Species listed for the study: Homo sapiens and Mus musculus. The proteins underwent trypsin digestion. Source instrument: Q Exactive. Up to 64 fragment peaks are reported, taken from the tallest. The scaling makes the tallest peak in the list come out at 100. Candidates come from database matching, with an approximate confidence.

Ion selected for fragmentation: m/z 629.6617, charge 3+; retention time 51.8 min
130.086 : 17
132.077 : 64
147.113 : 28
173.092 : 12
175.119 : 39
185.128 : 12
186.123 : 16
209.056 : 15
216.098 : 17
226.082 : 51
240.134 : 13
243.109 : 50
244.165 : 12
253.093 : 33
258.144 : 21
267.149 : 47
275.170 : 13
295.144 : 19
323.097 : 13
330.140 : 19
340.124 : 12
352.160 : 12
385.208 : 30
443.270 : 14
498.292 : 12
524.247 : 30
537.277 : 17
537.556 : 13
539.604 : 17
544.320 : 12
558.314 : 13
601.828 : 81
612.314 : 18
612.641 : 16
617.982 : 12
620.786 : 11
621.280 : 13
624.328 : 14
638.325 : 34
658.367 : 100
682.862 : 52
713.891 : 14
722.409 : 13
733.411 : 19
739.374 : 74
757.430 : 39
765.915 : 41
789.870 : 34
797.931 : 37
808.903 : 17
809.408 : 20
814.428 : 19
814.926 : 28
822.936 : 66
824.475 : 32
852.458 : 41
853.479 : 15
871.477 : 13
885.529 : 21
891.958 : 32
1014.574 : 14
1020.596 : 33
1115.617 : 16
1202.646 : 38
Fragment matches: y1 = 175.12; b2-NH3 = 226.08; b2 = 243.11; int. QNS = 330.14; b3-NH3 = 340.12; y7^2 = 443.27; y4 = 544.32; y9^2 = 558.31; y10^2 = 601.83; y5 = 658.37; y12-NH3^2 = 713.89; y6 = 757.43; y13^2 = 765.92; y14-NH3^2 = 814.43; y14-NH3^2 isotope = 814.93; y14^2 = 822.94; y7 = 885.53; y8 = 1014.57; y9 = 1115.62; y10 = 1202.65
Putative peptide: NQNSQISTEKVNQLQR [99%]
Theoretical neutral mass: 1885.9606 Da
Mass error: +1.4 ppm
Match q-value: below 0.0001
Source protein: Rho-associated protein kinase 2 (ROCK2, O75116)
Location: 547-562
Organism: Homo sapiens
Measured neutral mass: 1885.963 Da
Residues whose order the peaks leave open: N1-Q2, S4-I6, Q13-Q15